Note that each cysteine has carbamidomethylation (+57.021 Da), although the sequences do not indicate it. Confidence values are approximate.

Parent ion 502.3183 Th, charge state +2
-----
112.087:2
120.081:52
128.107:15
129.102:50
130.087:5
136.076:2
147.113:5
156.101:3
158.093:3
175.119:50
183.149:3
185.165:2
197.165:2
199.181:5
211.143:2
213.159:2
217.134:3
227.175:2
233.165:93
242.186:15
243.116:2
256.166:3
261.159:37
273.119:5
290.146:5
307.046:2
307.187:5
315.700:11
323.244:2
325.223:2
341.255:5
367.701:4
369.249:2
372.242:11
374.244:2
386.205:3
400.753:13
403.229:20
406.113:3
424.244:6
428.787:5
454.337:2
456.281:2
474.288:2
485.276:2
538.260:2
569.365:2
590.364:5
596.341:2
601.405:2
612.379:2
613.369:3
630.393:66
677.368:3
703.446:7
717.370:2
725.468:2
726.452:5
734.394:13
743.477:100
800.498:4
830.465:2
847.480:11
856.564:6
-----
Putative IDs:
- FILKVLDR | almost certain
Monoisotopic mass: 1002.6226 Da
Matched intensity: 74%
Bond coverage: 6 of 7
Annotated peaks: 743.477 (y6), 233.165 (a2), 630.393 (y5), 120.081 (imm. F), 175.119 (y1), 261.159 (b2), 403.229 (y3), 242.186 (int(LK)), 315.700 (y5 2+), 372.242 (y6 2+), 856.564 (y7), 290.146 (y2), 341.255 (int(LKV)), 307.187 (y5-NH3 2+), 199.181 (int(IL-CO)), 726.452 (y6-NH3), 273.119 (y2-NH3), 428.787 (y7 2+), 613.369 (y5-NH3), 158.093 (y1-NH3), 386.205 (y3-NH3), 374.244 (b3), 612.379 (y5-H2O), 601.405 (b5), 112.087 (imm. R-NH3), 227.175 (int(IL)), 185.165 (int(VL-CO)), 485.276 (y4-NH3), 454.337 (int(ILKV)), 213.159 (int(VL)), 456.281 (int(KVLD)), 725.468 (y6-H2O)

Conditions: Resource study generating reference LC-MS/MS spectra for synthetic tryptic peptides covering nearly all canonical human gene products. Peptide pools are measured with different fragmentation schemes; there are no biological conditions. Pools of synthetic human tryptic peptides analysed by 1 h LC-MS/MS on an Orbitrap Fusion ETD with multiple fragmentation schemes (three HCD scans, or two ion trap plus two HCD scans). Fragmentation technique: HCD. Source: synthetic peptides.